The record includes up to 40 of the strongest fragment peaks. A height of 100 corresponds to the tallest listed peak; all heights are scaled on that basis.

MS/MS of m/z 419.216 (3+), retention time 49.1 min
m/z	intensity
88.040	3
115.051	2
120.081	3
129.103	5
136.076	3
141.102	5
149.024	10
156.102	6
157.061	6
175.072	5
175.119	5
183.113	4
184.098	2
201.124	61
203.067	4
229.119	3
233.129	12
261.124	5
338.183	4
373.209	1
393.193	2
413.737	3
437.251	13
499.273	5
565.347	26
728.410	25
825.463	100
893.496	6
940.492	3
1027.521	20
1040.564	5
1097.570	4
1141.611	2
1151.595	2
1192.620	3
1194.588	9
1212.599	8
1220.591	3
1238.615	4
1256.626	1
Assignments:
y1	175.119
y2	338.183
y3	437.251
y4	565.347
y5	728.410
y6	825.463
y7	940.492
y8	1027.521
b2	229.119
a1	88.040
a2	201.124
SD-CO internal	175.072
SD internal	203.067
PY-CO internal	233.129
PY internal	261.124
imm Y	136.076
Assignment: DISDPYKVYR
Reliability: very high, 99%
Molecular formula: C57H86N14O18; Intensity explained: 75%; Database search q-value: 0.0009; Protein match: Interferon regulatory factor 4 (IRF4, Q15306); Order not shown by the fragments: D1-I2

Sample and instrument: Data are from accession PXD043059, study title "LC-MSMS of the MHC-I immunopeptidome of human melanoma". The material is from Homo sapiens. No protease was added before measurement. The instrument used was orbitrap.